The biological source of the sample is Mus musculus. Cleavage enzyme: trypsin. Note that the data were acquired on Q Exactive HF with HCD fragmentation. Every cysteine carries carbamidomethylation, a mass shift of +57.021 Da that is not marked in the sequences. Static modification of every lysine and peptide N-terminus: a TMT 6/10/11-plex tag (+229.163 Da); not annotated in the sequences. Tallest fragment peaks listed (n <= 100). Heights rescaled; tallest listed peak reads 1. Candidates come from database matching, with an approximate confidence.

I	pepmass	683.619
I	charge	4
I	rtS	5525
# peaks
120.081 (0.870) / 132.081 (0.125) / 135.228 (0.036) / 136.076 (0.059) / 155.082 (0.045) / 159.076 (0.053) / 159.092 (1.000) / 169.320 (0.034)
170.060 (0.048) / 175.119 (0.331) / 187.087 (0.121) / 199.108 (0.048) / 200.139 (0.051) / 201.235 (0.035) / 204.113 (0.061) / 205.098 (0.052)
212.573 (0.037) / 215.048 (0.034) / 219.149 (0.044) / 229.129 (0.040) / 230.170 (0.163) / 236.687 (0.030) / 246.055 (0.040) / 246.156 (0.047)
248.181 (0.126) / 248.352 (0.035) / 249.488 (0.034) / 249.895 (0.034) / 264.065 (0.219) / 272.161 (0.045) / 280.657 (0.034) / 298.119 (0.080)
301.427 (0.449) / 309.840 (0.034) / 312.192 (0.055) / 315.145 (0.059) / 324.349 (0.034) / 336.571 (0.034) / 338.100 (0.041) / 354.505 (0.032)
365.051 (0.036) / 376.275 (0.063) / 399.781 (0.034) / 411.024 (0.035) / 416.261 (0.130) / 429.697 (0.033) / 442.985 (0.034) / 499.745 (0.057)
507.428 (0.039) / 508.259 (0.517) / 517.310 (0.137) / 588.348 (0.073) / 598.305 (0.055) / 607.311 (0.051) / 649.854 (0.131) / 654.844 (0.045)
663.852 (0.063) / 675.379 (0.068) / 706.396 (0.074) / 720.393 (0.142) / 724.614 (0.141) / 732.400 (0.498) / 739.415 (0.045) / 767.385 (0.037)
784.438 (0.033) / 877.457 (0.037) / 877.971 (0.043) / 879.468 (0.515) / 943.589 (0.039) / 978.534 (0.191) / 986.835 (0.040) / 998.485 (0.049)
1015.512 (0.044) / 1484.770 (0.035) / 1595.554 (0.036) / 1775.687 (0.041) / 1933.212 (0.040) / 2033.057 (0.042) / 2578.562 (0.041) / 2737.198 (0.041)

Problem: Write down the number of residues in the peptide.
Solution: 22 amino acid residues.

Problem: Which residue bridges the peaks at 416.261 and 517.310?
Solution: The gap is 101.049, which matches threonine (T), residue mass 101.048.

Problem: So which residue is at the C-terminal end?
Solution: That is arginine (R).

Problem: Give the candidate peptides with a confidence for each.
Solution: RNRDEDPTLLWQVFGSATGLAR (99%)

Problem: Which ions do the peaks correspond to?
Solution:
m/z 120.081: immonium F
m/z 159.076: internal SA
m/z 159.092: immonium W
m/z 175.119: y1
m/z 199.108: internal PT
m/z 205.098: internal FG
m/z 229.129: y2-NH3
m/z 230.170: tag ion
m/z 246.156: y2
m/z 272.161: internal TGL
m/z 312.192: internal PTL
m/z 315.145: internal WQ
m/z 416.261: y4
m/z 499.745: b6-NH3++
m/z 508.259: b6++
m/z 517.310: y5
m/z 588.348: y6
m/z 598.305: b8-H2O++
m/z 607.311: b8++
m/z 654.844: b9-H2O++
m/z 663.852: b9++
m/z 675.379: y7
m/z 720.393: b10++
m/z 732.400: y8
m/z 739.415: internal PTLLWQ
m/z 877.457: b12++
m/z 879.468: y9
m/z 978.534: y10
m/z 998.485: b6-NH3
m/z 1015.512: b6

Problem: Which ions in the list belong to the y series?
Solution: y1, y2, y4, y5, y6, y7, y8, y9 and y10.

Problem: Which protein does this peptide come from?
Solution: Voltage-dependent calcium channel subunit alpha-2/delta-1 (Cacna2d1, O08532), residues 195 to 216.

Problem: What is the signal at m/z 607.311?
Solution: m/z 607.311 corresponds to b8++, i.e. the first 8 residues (RNRDEDPT), charge 2+.

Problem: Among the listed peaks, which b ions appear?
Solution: b6, b8, b9, b10 and b12.